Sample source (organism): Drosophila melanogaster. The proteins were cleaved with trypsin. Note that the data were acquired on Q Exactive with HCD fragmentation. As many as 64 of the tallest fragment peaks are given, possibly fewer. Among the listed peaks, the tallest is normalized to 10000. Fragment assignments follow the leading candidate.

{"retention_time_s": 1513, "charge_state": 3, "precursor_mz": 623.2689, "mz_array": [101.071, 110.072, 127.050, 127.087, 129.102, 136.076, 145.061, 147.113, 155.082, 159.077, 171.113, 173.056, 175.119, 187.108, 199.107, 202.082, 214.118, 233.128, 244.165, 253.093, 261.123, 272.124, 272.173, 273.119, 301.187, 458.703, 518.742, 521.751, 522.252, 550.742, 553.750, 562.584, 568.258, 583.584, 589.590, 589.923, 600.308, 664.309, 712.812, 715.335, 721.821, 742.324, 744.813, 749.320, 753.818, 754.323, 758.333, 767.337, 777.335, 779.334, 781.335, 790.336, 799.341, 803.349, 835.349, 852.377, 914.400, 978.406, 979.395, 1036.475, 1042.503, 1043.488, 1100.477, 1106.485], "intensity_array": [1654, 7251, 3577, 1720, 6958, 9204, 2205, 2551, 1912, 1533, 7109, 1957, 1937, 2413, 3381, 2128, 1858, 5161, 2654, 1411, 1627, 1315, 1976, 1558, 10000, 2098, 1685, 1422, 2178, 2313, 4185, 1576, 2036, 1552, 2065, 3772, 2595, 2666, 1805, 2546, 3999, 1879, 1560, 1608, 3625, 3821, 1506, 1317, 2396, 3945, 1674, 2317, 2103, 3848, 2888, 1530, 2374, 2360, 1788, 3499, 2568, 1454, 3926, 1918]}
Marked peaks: 136.076 imm(Y), 110.072 imm(H), 171.113 a2, 721.821 y14-CH4SO(2+), 779.334 y7, 1100.477 y10, 803.349 y15-CH4SO(2+), 754.323 y14(2+) isotope, 589.923 y16(3+) isotope, 753.818 y14(2+), 1036.475 y10-CH4SO, 199.107 b2, 835.349 y15(2+), 664.309 y6, 600.308 y6-CH4SO, 715.335 y7-CH4SO, 550.742 y10(2+), 458.703 y8(2+), 589.590 y16(3+), 272.173 y2, 175.119 y1, 518.742 y10-CH4SO(2+), 744.813 y14-H2O(2+)
Suggested sequence: TPYGTM[+15.9949]TPSHDGSM[+15.9949]TPR, high
PTMs: oxidation on M6 and oxidation on M14
Chemical formula: C76H118N22O29S2
Monoisotopic mass: 1866.7876 Da
Bond coverage: 9 of 16
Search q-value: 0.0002
Protein match: Transcription elongation factor SPT5 (Spt5, Q9V460)
Protein positions: 841-857
Species: Drosophila melanogaster
Neutral mass: 1866.785 Da